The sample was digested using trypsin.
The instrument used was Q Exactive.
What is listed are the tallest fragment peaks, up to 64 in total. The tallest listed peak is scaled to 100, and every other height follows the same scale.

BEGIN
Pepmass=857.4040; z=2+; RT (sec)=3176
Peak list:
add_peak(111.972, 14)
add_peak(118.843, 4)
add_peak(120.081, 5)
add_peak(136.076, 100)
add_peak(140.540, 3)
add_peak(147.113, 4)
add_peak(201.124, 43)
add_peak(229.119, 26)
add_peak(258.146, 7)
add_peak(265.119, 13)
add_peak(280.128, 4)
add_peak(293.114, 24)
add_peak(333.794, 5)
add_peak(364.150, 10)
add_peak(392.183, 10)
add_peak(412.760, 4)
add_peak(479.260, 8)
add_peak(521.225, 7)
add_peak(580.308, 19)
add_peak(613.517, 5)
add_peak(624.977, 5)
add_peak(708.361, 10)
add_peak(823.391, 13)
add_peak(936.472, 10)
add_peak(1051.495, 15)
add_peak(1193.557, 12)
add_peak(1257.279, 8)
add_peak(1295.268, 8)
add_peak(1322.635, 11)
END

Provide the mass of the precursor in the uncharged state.
Mass (neutral) 1712.793 Da, computed as (m/z − 1.00728) × 2.

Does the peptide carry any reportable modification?
No.

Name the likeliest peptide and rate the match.
#1 DLYEAADIDGATGFQK - 99%

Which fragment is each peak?
immonium F 120.081; immonium Y 136.076; y1 147.113; a2 201.124; b2 229.119; y2-NH3 258.146; int. YE-CO 265.119; int. YE 293.114; int. YEA 364.150; b3 392.183; y4 479.260; b4 521.225; y5 580.308; y7 708.361; y8 823.391; y9 936.472; y10 1051.495; y12 1193.557; y13 1322.635

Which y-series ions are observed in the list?
y1, y4, y5, y7, y8, y9, y10, y12 and y13.

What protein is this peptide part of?
Binding-protein-dependent transport system innermembrane protein (TPE_2453, S5ZQI5, Treponema pedis), residues 562 to 577.

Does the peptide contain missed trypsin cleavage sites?
No, none.